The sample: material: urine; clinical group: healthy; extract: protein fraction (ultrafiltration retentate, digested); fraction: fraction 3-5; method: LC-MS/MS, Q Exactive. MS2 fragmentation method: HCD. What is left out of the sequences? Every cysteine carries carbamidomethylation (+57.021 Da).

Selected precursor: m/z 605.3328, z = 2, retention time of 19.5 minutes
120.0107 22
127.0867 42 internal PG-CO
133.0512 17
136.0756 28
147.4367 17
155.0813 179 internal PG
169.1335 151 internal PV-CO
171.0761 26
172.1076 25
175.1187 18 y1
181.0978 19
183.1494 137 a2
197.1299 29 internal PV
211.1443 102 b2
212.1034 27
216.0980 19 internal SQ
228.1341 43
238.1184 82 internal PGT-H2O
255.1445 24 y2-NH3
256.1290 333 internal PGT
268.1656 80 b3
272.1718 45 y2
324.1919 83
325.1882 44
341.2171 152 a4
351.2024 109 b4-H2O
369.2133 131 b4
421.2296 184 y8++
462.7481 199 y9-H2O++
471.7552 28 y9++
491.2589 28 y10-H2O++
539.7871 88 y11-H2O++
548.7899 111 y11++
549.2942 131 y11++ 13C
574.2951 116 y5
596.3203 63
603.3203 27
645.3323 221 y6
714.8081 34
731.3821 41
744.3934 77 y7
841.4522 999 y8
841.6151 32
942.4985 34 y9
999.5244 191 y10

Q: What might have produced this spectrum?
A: LPGTPVASSQPR (secure)